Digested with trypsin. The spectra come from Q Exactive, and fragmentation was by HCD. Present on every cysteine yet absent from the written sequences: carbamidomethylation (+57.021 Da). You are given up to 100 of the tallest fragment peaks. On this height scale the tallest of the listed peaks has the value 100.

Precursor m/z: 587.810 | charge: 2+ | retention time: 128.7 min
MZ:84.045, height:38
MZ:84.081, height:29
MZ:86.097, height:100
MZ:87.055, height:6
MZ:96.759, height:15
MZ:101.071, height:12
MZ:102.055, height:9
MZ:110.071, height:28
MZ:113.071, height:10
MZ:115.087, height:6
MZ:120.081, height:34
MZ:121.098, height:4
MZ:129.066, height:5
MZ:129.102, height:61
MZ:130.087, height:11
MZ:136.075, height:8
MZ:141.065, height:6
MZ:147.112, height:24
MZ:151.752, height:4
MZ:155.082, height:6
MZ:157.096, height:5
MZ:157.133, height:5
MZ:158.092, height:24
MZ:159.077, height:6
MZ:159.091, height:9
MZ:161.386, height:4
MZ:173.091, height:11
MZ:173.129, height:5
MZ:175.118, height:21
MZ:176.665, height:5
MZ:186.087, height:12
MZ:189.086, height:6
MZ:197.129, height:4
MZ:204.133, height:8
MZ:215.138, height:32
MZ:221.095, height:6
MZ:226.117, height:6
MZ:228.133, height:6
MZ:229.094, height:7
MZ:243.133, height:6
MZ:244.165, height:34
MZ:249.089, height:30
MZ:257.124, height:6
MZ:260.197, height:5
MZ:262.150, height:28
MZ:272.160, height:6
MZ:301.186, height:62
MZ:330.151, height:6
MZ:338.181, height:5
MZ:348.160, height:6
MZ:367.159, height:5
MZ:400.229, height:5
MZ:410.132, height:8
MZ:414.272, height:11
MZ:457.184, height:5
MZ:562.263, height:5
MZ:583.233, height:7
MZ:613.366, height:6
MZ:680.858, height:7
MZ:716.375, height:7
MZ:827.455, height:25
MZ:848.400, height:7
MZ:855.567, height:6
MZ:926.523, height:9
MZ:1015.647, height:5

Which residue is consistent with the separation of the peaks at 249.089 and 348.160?
Here the gap is 99.071, a match for valine (V) with its residue mass of 99.068.

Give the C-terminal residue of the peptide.
K (lysine).

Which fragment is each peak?
147.112 y1; 204.133 y2; 301.186 y3; 414.272 y4; 613.366 y6; 827.455 y8; 926.523 y9; 249.089 b2; 348.160 b3; 562.263 b5; 129.102 y1-H2O; 130.087 y1-NH3; 330.151 b3-H2O; 221.095 a2; 84.045 Q-NH3 immonium; 84.081 K-NH3 immonium; 86.097 L/I immonium; 101.071 Q immonium

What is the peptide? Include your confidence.
M[Oxidation]TVDVAQLPGK [99%]

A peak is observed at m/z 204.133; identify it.
The identity of the m/z 204.133 peak is y2: the last 2 residues (GK), charge 1+.